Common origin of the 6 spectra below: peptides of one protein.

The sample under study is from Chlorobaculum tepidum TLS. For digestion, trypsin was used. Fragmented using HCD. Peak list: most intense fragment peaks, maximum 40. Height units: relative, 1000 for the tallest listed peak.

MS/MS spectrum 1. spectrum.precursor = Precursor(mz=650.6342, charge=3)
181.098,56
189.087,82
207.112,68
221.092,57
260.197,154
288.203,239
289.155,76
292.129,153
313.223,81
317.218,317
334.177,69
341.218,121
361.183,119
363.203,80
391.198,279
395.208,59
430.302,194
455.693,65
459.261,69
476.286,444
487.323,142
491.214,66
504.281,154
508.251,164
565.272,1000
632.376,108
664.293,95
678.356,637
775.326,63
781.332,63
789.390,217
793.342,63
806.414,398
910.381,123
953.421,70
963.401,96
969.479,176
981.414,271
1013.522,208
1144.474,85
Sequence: STEKDGYEAYQLGFGER
Confidence: 99%
Matched peaks: y5 = 565.272 | y6 = 678.356 | y7 = 806.414 | b9 = 981.414 | y7-NH3 = 789.390 | y8 = 969.479 | y4 = 508.251 | int. YQ = 292.129 | b8 = 910.381 | y3 = 361.183 | b9-H2O = 963.401 | b10 = 1144.474 | b2 = 189.087 | a9 = 953.421 | b9++ = 491.214 | b8++ = 455.693 | b7 = 781.332 | int. GY = 221.092 | y3++ = 181.098

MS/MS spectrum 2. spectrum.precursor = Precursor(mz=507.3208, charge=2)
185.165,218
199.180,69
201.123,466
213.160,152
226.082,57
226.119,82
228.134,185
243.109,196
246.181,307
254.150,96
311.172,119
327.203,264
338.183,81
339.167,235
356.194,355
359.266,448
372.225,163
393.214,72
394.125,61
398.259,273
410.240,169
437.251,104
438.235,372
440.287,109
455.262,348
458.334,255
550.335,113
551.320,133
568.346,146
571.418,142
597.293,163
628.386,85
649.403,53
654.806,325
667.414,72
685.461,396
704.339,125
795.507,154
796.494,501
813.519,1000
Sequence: TVQNLVIVK
Confidence: 99%
Matched peaks: y7 = 813.519 | y7-NH3 = 796.494 | b2 = 201.123 | y3 = 359.266 | y6 = 685.461 | int. QNL = 356.194 | int. VQNL = 455.262 | y2 = 246.181 | int. NLV = 327.203 | y4 = 458.334 | int. LV-CO = 185.165 | int. QN = 243.109 | int. VQ = 228.134 | int. LV = 213.160 | y5 = 571.418 | b3-H2O = 311.172 | int. NLVI = 440.287

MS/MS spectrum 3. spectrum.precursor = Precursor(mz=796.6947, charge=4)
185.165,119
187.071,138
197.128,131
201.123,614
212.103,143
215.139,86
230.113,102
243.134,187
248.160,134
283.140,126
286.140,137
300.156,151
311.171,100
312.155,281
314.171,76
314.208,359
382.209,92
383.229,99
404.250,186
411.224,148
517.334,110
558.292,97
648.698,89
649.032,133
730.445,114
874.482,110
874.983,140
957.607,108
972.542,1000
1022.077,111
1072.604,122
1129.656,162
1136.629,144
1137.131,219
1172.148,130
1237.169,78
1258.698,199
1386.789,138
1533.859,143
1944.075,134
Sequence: SLIVGELEAGATVPVDVFKEGDKVNVLGVTK
Confidence: 99%
Matched peaks: y18++ = 972.542 | b2 = 201.123 | b3 = 314.208 | int. PVD = 312.155 | y22++ isotope = 1137.131 | y12 = 1258.698 | int. EL = 243.134 | y4 = 404.250 | y11 = 1129.656 | int. GEL = 300.156 | int. VPVD = 411.224 | y22++ = 1136.629 | int. GAT-H2O = 212.103 | y14 = 1533.859 | y16++ isotope = 874.983 | int. GE = 187.071 | y13 = 1386.789 | int. VGE = 286.140 | y2 = 248.160 | y18 = 1944.075 | y18+++ isotope = 649.032 | int. VP = 197.128 | y23++ = 1172.148 | y20++ = 1072.604 | y7 = 730.445 | y19++ = 1022.077 | y5 = 517.334 | y16++ = 874.482 | y9 = 957.607 | int. GAT = 230.113 | int. PVDVF = 558.292 | y18+++ = 648.698 | int. EL-CO = 215.139 | int. LEA = 314.171

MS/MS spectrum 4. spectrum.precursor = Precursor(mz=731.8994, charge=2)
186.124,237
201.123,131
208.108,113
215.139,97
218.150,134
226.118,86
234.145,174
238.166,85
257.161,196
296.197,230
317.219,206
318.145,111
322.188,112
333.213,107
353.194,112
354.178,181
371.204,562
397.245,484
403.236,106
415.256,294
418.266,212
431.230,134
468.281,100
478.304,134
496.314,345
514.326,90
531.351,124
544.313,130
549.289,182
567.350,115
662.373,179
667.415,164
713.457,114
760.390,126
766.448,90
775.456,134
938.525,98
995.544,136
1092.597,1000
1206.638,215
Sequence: AGKNPGYILSEVSK
Confidence: 99%
Matched peaks: y10 = 1092.597 | b4 = 371.204 | int. GK = 186.124 | y11 = 1206.638 | b3 = 257.161 | y5 = 549.289 | b4-NH3 = 354.178 | y6 = 662.373 | y2 = 234.145 | y9 = 995.544 | int. PGYI = 431.230 | y7 = 775.456 | int. LS = 201.123 | int. PGYIL = 544.313 | b4-H2O = 353.194 | int. PGY = 318.145 | y3 = 333.213 | y8 = 938.525

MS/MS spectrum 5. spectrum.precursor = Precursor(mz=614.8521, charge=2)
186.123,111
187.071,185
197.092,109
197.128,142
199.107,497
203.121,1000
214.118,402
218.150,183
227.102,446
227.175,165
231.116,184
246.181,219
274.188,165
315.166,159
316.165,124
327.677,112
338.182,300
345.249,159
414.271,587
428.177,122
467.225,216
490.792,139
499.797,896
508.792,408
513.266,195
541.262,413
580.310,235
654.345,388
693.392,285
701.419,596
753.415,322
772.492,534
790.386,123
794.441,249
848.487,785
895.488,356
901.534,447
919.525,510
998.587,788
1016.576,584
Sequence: VMPESNLIVVK
Confidence: 99%
Matched peaks: a2 = 203.121 | y9++ = 499.797 | y9 = 998.587 | y7 = 772.492 | y8 = 901.534 | int. PESNL = 541.262 | int. PESNLI = 654.345 | y2 = 246.181 | b2 = 231.116 | int. SNL = 315.166 | y3 = 345.249 | y9-H2O++ = 490.792 | int. PESN = 428.177
Likely co-fragmented peptide: VNPAFSLSPVAK [z=2] - b2 = 214.118 | y2 = 218.150 | y4 = 414.271 | y7 = 701.419 | y8 = 848.487 | y9 = 919.525 | y10 = 1016.576

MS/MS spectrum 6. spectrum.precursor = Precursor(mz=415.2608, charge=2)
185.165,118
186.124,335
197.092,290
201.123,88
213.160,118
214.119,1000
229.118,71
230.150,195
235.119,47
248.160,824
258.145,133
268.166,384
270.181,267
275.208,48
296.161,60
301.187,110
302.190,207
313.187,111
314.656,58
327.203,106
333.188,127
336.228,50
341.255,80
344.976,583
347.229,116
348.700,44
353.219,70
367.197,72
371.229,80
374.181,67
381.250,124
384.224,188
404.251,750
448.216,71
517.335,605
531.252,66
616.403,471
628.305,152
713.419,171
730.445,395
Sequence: VNVLGVTK
Confidence: 99%
Matched peaks: b2 = 214.119 | y2 = 248.160 | y4 = 404.251 | y5 = 517.335 | y6 = 616.403 | y7 = 730.445 | a2 = 186.124 | b2-NH3 = 197.092 | int. VLG = 270.181 | y2-H2O = 230.150 | int. NVLG = 384.224 | y7-NH3 = 713.419 | int. GVT = 258.145 | int. VL = 213.160 | int. VL-CO = 185.165 | y3 = 347.229 | b3 = 313.187 | int. NVL = 327.203 | int. VT = 201.123 | int. LGVT = 371.229 | b3-NH3 = 296.161

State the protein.
Large ribosomal subunit protein uL3 (rplC, Q8KAH2).

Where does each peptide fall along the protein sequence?
STEKDGYEAYQLGFGER (39-55), AGKNPGYILSEVSK (71-84), SLIVGELEAGATVPVDVFKEGDKVNVLGVTK (85-115), VNVLGVTK (108-115), TVQNLVIVK (172-180), VMPESNLIVVK (181-191).

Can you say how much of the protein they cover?
82/209 residues (39%).